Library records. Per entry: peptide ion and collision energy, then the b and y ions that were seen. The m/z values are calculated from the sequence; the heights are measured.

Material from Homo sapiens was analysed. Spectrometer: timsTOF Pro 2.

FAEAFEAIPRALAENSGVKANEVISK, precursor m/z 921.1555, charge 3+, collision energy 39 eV
-----
#1 348.155		66 b3
#2 419.193		75 b4
#3 566.261		45 b5
#4 695.304		68 b6
#5 766.341		86 b7
#6 942.021		65 y18²⁺
#7 998.563		49 y19²⁺
#8 1034.081		100 y20²⁺
#9 1037.042		42 b20²⁺
#10 1158.585		57 b22²⁺
#11 1172.137		42 y22²⁺
#12 1207.656		36 y23²⁺
#13 1208.119		7 b23²⁺
#14 1308.177		6 b25²⁺
-----

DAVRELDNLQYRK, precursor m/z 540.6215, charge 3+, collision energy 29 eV
-----
#1 297.672		29 y4²⁺
#2 303.214		23 y2
#3 354.214		45 y5²⁺
#4 400.201		76 b7²⁺
#5 411.235		24 y6²⁺
#6 442.241		18 b4
#7 466.277		29 y3
#8 513.764		54 b9²⁺
#9 571.283		50 b5
#10 594.336		48 y4
#11 667.862		33 y10²⁺
#12 684.367		39 b6
#13 707.420		28 y5
#14 717.397		67 y11²⁺
#15 737.376		22 b12²⁺
#16 752.915		20 y12²⁺
#17 799.394		49 b7
#18 821.463		22 y6
#19 913.437		100 b8
#20 936.490		26 y7
#21 1026.521		10 b9
#22 1049.574		15 y8
#23 1154.580		7 b10
-----

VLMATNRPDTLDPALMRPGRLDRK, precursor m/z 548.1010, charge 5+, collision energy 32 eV
-----
#1 213.160		98 b2
#2 303.214		100 y2
#3 418.241		70 y3
#4 499.304		67 y8²⁺
#5 621.367		18 y10²⁺
#6 656.885		70 y11²⁺
#7 705.412		93 y12²⁺
#8 712.864		23 b13²⁺
#9 762.925		9 y13²⁺
#10 841.500		73 y7
#11 869.991		34 y15²⁺
#12 927.504		73 y16²⁺
#13 998.509		44 b9
#14 1025.532		97 b19²⁺
-----

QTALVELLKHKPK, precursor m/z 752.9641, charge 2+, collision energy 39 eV
-----
#1 230.114		79 b2
#2 244.166		100 y2
#3 301.151		56 b3
#4 372.261		75 y3
#5 509.319		54 y4
#6 513.303		27 b5
#7 637.414		50 y5
#8 642.346		54 b6
#9 750.498		51 y6
#10 755.430		59 b7
#11 863.583		29 y7
#12 868.514		49 b8
#13 992.625		76 y8
#14 996.609		47 b9
#15 1091.693		53 y9
#16 1133.668		20 b10
#17 1204.778		68 y10
#18 1261.763		40 b11
#19 1275.815		33 y11
-----